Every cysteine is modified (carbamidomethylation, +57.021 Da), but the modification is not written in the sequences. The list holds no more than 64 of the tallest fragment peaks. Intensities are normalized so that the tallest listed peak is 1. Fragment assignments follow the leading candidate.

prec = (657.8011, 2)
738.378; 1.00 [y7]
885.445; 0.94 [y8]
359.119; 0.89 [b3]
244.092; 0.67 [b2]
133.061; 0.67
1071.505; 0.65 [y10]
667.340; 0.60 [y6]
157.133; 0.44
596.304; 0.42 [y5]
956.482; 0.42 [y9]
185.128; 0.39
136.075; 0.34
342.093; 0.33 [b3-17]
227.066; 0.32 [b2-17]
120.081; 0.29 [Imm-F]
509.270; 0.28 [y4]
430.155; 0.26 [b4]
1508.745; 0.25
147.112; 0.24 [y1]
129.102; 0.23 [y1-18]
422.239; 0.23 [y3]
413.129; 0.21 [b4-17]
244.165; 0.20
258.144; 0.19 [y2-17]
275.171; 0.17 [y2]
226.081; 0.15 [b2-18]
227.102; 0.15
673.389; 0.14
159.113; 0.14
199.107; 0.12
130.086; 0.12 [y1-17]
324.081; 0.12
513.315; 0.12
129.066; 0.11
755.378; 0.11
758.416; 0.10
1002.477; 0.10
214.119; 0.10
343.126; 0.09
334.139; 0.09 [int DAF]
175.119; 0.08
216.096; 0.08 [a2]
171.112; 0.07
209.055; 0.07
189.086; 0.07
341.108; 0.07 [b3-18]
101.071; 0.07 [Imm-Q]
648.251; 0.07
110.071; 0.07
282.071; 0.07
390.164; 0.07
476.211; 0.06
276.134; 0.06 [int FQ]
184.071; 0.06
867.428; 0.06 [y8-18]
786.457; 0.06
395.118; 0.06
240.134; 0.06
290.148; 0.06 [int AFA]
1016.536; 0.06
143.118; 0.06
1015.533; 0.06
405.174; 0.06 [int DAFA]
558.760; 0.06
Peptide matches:
- DQDAFAASSFQK [0.99]
Modified residues: none | Precursor mass error: -0.9 ppm | Matched intensity: 66% | Bonds covered: 10 of 11 | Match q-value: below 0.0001 | Organism: Sordaria macrospora | Measured neutral mass: 1313.588 Da | Residues whose order the peaks leave open: D1-Q2

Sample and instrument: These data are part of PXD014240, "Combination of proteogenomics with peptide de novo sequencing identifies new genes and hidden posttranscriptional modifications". The sample is from Sordaria macrospora. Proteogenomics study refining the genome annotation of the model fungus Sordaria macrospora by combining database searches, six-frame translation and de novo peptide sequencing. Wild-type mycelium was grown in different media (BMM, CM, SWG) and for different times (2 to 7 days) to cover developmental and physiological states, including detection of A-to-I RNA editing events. Sample details: strain: R19027 (wild type); genotype: wild type; genome: PRJNA391581; material: mycelium; time: 7 days; medium: BMM liquid medium; method: trypsin digestion, pH 8. Enzymatic digestion was performed using trypsin.